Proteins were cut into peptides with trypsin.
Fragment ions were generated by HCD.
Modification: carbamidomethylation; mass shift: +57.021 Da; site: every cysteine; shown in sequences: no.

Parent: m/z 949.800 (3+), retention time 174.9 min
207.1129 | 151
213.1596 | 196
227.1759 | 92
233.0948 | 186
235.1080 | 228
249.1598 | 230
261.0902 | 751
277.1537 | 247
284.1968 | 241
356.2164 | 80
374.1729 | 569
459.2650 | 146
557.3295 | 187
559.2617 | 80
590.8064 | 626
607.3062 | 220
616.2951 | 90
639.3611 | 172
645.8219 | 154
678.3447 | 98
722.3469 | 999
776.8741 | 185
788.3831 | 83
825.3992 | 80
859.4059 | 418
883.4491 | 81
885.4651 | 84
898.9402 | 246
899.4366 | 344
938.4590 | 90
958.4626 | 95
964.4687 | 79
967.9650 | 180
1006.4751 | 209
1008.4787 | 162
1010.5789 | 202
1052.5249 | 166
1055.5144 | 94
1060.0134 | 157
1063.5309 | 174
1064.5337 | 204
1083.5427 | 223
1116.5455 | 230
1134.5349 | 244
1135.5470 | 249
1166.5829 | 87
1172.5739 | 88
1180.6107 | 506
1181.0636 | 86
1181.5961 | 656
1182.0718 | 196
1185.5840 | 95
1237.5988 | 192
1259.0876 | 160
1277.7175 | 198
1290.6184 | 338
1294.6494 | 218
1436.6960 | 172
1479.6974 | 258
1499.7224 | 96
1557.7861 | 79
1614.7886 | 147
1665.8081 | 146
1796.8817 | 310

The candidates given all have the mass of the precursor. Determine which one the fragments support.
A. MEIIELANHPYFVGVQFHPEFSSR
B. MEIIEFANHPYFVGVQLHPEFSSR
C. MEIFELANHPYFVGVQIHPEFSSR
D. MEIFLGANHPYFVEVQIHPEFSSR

A fits best.

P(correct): 0.99
Marked peaks: {"722.35": "y_6", "261.09": "b_2", "374.17": "b_3", "859.41": "y_7", "899.44": "y_15++ isotope", "1290.62": "y_11", "1796.88": "y_15", "1135.55": "y_9 isotope", "898.94": "y_15++", "1134.53": "y_9", "1116.55": "y_19++", "235.11": "int. FS", "1006.48": "y_8", "1237.60": "y_21++", "233.09": "a_2", "1063.53": "b_18++", "1060.01": "y_18++", "645.82": "y_11++", "207.11": "int. FS-CO", "1614.79": "b_14", "958.46": "y_16-H2O++", "227.18": "int. II", "616.30": "b_5", "1172.57": "y_20-NH3++", "1181.06": "y_20++", "356.22": "int. EII", "559.26": "y_9-NH3++", "1557.79": "b_13"}